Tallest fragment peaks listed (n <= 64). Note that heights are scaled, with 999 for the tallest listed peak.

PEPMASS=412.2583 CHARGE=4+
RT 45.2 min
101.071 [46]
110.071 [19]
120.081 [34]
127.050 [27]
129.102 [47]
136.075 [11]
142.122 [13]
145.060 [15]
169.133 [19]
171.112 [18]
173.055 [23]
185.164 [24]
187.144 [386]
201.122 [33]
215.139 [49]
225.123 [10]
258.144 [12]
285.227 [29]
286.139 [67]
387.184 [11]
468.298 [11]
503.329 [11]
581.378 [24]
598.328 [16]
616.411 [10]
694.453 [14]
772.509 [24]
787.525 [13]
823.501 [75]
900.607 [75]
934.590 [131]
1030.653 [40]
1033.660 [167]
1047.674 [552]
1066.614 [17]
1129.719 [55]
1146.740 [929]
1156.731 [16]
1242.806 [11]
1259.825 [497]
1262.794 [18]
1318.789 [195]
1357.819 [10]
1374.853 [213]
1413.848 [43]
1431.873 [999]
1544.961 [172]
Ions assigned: [(120.081, "imm F"), (145.060, "int GD-CO"), (171.112, "int LG"), (173.055, "int GD"), (187.144, "a2"), (201.122, "int IS"), (215.139, "b2"), (286.139, "int LGD"), (387.184, "b4"), (503.329, "y4"), (616.411, "y5"), (772.509, "y6"), (823.501, "precursor++"), (900.607, "y7"), (1030.653, "y8-NH3"), (1047.674, "y8"), (1129.719, "y9-NH3"), (1146.740, "y9"), (1242.806, "y10-NH3"), (1259.825, "y10"), (1357.819, "y11-NH3"), (1374.853, "y11"), (1431.873, "y12"), (1544.961, "y13")]
ID: TLGDIVFKRISKRI - 99%
Formula: C75H132N22O19
Monoisotopic mass: 1645.0039 Da
Mass error: +0.1 ppm
Bonds covered: 10 of 13
Protein match: Fatty acid-binding protein, liver (FABP1, P07148)
Residues: 114-127
Species: Homo sapiens
Measured neutral mass: 1645.004 Da
Stretches of unproven order: S11-I14

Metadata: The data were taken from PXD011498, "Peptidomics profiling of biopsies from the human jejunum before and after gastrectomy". Taxonomy: Homo sapiens. Sample conditions: material: jejunum biopsy tissue; extract: peptides, guanidine HCl homogenate, acetonitrile precipitation, HLB solid phase extraction, reduced and alkylated. Data were acquired on peptides that had not been treated with a protease. These spectra were measured on Q Exactive.